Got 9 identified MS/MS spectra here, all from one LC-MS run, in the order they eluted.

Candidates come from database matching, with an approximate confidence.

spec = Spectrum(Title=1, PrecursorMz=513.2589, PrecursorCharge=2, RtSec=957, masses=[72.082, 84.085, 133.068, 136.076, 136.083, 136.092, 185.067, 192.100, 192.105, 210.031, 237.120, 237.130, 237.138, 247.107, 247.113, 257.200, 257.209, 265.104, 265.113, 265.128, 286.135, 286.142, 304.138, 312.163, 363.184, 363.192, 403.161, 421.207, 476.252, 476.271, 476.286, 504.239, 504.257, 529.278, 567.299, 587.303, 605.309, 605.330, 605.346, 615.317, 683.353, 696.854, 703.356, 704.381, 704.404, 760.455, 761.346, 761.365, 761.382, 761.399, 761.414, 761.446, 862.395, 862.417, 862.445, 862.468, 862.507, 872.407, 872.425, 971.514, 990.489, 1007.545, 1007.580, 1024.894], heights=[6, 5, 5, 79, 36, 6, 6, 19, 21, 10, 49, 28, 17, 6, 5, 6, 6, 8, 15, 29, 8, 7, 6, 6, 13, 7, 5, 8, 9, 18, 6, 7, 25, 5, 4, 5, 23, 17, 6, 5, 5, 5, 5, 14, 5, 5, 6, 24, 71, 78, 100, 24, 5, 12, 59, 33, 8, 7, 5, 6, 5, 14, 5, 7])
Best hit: YTGVELSEK
How sure: high, 99%
Assigned peaks:
m/z 363.184: y3
m/z 476.271: y4
m/z 605.309: y5
m/z 704.381: y6
m/z 761.399: y7
m/z 862.445: y8
m/z 265.113: b2
m/z 421.207: b4
m/z 587.303: y5-H2O
m/z 247.107: b2-H2O
m/z 237.120: a2
m/z 504.257: prec-H2O++
m/z 286.135: GVE internal
m/z 72.082: V immonium
m/z 136.076: Y immonium

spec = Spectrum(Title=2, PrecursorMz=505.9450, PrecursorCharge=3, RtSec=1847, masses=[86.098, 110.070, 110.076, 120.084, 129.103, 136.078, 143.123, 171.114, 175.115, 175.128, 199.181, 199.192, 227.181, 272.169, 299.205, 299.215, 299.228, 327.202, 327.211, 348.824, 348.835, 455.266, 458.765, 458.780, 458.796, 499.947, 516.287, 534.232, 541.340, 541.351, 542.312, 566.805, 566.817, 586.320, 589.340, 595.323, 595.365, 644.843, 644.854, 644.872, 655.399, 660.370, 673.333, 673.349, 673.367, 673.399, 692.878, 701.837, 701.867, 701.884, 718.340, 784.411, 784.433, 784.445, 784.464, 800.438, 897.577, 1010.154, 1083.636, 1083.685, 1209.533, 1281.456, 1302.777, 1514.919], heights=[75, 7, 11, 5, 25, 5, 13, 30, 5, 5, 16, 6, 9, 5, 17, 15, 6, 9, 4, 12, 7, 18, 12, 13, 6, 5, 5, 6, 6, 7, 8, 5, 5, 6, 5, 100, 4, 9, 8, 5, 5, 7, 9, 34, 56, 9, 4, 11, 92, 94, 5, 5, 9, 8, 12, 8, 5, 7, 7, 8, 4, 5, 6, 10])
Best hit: LGGVGTDVFELRPR
How sure: high, 99%
Assigned peaks:
m/z 272.169: y2
m/z 541.351: y4
m/z 458.765: y7++
m/z 516.287: y8++
m/z 566.805: y9++
m/z 595.323: y10++
m/z 644.854: y11++
m/z 673.367: y12++
m/z 701.884: y13++
m/z 171.114: b2
m/z 327.202: b4
m/z 800.438: y6-NH3
m/z 586.320: y10-H2O++
m/z 692.878: y13-H2O++
m/z 299.205: a4
m/z 499.947: prec-H2O+++
m/z 86.098: L/I immonium

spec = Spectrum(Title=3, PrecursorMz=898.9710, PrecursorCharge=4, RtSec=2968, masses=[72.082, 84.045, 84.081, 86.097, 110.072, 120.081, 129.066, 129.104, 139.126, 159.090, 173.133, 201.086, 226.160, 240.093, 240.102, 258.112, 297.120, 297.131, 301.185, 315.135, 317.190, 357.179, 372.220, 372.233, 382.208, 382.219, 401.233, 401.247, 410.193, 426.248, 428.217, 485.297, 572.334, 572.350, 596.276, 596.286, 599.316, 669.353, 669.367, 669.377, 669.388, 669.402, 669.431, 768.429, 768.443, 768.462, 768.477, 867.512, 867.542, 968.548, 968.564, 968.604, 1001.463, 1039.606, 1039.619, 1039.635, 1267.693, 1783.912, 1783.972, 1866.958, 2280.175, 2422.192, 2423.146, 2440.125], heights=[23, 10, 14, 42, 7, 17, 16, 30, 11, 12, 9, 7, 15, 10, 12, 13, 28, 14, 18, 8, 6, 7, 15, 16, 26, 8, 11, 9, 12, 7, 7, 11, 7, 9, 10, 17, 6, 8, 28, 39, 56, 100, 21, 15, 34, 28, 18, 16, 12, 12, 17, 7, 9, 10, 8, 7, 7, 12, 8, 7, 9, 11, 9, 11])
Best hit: EQGLWLDPKAEPDFSEKLELDLATVVPSIAGPK
How sure: fairly high, 90%
Assigned peaks:
m/z 301.185: y3
m/z 372.220: y4
m/z 572.334: y6
m/z 669.388: y7
m/z 768.462: y8
m/z 867.542: y9
m/z 968.564: y10
m/z 1039.619: y11
m/z 258.112: b2
m/z 315.135: b3
m/z 428.217: b4
m/z 129.104: y1-H2O
m/z 867.512: y17-NH3++
m/z 240.102: b2-H2O
m/z 297.120: b3-H2O
m/z 596.286: b5-H2O
m/z 2423.146: b21-H2O
m/z 72.082: V immonium
m/z 84.045: E-H2O immonium
m/z 84.081: K-NH3 immonium
m/z 86.097: L/I immonium
m/z 120.081: F immonium
m/z 159.090: W immonium

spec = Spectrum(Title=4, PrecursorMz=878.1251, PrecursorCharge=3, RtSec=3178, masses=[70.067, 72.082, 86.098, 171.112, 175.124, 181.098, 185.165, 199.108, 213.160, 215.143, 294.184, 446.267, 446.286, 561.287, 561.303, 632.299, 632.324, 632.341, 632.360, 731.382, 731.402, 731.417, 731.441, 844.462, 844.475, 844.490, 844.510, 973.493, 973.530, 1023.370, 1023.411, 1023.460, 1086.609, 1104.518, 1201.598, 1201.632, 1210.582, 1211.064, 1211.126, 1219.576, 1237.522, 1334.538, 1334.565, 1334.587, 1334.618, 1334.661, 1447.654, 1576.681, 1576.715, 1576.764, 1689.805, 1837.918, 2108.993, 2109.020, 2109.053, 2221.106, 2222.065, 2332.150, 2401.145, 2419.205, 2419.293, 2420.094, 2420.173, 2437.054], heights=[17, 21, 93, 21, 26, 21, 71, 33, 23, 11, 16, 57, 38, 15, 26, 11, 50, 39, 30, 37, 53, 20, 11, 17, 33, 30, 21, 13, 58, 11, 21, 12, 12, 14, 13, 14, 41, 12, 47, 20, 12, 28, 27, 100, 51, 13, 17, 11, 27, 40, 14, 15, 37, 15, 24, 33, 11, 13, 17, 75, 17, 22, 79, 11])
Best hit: LVPTLGVDRYMADDIELVADALSR
How sure: fairly high, 90%
Assigned peaks:
m/z 446.267: y4
m/z 561.303: y5
m/z 632.341: y6
m/z 731.402: y7
m/z 844.490: y8
m/z 973.530: y9
m/z 1086.609: y10
m/z 1201.632: y11
m/z 1837.918: y16
m/z 2109.020: y19
m/z 2420.173: y22
m/z 213.160: b2
m/z 1201.598: y22-H2O++
m/z 185.165: a2
m/z 70.067: P immonium
m/z 72.082: V immonium
m/z 86.098: L/I immonium

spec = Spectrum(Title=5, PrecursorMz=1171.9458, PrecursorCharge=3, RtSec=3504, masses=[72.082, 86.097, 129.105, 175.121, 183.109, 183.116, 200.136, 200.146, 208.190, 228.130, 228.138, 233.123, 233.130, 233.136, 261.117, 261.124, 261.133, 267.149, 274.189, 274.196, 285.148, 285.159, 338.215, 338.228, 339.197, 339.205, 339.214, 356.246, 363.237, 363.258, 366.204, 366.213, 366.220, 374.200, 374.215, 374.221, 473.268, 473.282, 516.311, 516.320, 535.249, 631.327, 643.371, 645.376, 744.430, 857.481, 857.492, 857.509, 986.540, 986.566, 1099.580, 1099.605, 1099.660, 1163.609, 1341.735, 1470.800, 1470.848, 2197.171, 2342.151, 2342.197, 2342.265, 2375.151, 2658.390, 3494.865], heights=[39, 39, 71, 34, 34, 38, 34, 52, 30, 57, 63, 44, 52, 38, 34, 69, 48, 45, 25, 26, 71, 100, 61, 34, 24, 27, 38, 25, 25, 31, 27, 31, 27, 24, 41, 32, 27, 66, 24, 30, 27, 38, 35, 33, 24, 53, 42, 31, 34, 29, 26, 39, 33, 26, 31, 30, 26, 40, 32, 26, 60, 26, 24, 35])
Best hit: QVGVPYIVVALNKADM(+15.99)VDDEEILELVELEVR
How sure: fairly high, 90%
Assigned peaks:
m/z 175.121: y1
m/z 274.189: y2
m/z 516.311: y4
m/z 744.430: y6
m/z 857.509: y7
m/z 986.540: y8
m/z 1099.660: y9
m/z 1470.800: y12
m/z 2375.151: y20
m/z 2658.390: y23
m/z 228.138: b2
m/z 285.159: b3
m/z 267.149: b3-H2O
m/z 366.213: b4-H2O
m/z 200.136: a2
m/z 473.282: VPYI internal
m/z 72.082: V immonium
m/z 86.097: L/I immonium

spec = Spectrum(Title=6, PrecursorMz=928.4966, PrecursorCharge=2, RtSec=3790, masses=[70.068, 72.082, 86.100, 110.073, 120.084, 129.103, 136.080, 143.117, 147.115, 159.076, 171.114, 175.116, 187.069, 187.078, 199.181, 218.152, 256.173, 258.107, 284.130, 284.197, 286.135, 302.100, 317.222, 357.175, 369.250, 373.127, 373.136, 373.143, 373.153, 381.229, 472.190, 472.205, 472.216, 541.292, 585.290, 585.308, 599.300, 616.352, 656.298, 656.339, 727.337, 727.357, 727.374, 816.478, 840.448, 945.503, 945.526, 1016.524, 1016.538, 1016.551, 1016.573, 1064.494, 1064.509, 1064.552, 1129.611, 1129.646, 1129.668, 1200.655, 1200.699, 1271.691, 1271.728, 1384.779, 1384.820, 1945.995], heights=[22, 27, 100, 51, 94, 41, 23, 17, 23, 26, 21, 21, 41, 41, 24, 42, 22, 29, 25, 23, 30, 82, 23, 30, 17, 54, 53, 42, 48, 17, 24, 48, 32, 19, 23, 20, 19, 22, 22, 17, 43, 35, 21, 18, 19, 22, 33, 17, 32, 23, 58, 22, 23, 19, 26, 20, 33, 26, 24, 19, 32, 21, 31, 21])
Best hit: DADAVLAALAETVGEIVAK
How sure: high, 99%
Assigned peaks:
m/z 147.115: y1
m/z 218.152: y2
m/z 317.222: y3
m/z 816.478: y8
m/z 945.526: y9
m/z 1016.573: y10
m/z 1129.646: y11
m/z 1200.699: y12
m/z 1271.728: y13
m/z 1384.820: y14
m/z 187.069: b2
m/z 302.100: b3
m/z 373.136: b4
m/z 472.205: b5
m/z 585.290: b6
m/z 727.357: b8
m/z 840.448: b9
m/z 129.103: y1-H2O
m/z 159.076: a2
m/z 258.107: ADA internal
m/z 284.197: AVL internal
m/z 369.250: LAAL internal
m/z 72.082: V immonium

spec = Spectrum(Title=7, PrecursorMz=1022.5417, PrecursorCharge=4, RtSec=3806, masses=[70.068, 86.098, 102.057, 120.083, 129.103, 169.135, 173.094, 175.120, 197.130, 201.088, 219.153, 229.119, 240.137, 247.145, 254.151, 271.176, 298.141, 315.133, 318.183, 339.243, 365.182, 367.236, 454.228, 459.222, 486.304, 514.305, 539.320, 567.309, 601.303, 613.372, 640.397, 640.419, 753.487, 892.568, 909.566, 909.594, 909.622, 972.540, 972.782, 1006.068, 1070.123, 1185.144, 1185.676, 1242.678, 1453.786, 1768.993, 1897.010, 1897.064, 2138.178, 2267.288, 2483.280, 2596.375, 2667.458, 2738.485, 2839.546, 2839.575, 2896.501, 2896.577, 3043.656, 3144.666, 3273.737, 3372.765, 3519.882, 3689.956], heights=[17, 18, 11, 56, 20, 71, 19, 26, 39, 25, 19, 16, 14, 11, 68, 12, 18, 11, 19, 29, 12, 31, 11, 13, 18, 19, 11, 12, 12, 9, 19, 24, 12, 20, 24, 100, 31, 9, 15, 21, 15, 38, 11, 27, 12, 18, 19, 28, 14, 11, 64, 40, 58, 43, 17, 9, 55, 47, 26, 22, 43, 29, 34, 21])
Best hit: AEPVGLFVETFGTAAIDTEKIENAIAEVFDLRPAAIIR
How sure: fairly high, 90%
Assigned peaks:
m/z 175.120: y1
m/z 640.419: y6
m/z 909.594: y8
m/z 1768.993: y16
m/z 1006.068: y18++
m/z 1070.123: y19++
m/z 1185.144: y21++
m/z 1242.678: y22++
m/z 201.088: b2
m/z 298.141: b3
m/z 454.228: b5
m/z 567.309: b6
m/z 271.176: y2-NH3
m/z 892.568: y8-NH3
m/z 173.094: a2
m/z 539.320: a6
m/z 254.151: PVG internal
m/z 318.183: GLF internal
m/z 367.236: PVGL internal
m/z 514.305: PVGLF internal
m/z 613.372: PVGLFV internal
m/z 70.068: P immonium
m/z 86.098: L/I immonium
m/z 120.083: F immonium

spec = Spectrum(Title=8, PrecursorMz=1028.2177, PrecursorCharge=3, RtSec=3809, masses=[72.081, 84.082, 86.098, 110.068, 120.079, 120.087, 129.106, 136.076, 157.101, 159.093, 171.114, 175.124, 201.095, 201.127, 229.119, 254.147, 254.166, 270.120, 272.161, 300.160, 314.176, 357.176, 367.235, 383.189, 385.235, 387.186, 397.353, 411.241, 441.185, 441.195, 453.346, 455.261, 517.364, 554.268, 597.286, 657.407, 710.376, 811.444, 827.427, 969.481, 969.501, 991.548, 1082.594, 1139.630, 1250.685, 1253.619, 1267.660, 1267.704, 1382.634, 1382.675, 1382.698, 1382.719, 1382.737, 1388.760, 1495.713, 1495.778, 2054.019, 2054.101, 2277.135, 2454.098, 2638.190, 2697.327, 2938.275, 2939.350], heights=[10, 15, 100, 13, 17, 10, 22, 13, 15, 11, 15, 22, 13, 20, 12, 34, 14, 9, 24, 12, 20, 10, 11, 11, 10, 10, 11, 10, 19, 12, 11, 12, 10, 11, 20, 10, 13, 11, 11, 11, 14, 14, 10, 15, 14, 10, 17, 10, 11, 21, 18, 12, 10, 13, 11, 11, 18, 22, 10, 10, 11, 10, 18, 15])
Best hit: ASILADTLEAVIGAVYLDQGLSAASELVHR
How sure: fairly high, 90%
Assigned peaks:
m/z 411.241: y3
m/z 811.444: y7
m/z 969.501: y9
m/z 1082.594: y10
m/z 1139.630: y11
m/z 1267.660: y12
m/z 1382.698: y13
m/z 1495.778: y14
m/z 272.161: b3
m/z 254.147: b3-H2O
m/z 367.235: b4-H2O
m/z 357.176: LDQ internal
m/z 72.081: V immonium
m/z 86.098: L/I immonium
m/z 136.076: Y immonium

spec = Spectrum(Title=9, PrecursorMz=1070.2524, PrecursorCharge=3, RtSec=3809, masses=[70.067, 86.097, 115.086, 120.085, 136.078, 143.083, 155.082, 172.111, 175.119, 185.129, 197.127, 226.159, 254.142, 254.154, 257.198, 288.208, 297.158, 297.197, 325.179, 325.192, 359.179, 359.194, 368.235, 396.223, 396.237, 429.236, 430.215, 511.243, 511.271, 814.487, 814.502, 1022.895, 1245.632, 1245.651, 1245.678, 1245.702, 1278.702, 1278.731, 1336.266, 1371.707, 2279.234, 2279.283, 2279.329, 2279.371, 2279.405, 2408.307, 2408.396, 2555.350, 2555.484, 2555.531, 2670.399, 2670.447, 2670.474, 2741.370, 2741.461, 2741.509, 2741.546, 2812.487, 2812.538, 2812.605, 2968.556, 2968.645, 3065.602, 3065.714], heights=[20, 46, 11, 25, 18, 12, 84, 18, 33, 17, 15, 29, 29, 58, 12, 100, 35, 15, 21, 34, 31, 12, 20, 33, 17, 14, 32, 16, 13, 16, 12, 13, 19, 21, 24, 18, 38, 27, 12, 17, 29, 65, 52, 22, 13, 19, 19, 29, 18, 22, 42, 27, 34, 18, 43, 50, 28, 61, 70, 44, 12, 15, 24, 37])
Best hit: AAPGVAADFEPLTLLDRLLPVYAEVLADLR
How sure: fairly high, 90%
Assigned peaks:
m/z 175.119: y1
m/z 288.208: y2
m/z 1245.678: y11
m/z 814.487: y14++
m/z 1278.731: y22++
m/z 1336.266: y23++
m/z 143.083: b2
m/z 297.158: b4
m/z 396.223: b5
m/z 115.086: a2
m/z 70.067: P immonium
m/z 86.097: L/I immonium
m/z 136.078: Y immonium

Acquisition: The sample was prepared from Streptomyces globisporus. Mycelium sonicated in ammonium bicarbonate, TCA/acetone precipitation, DTT reduction, iodoacetamide alkylation, trypsin/LysC digestion; microflow C18 LC (90 min gradient) on a TripleTOF 5600, positive ESI, data-dependent acquisition. The sample: material: mycelium; setting: rhizosphere isolate of wild medicinal plants; medium: ISP-4 broth; time: 3 days growth; extract: intracellular proteins, tryptic digest. The protease here was trypsin. Data were collected on TripleTOF 5600.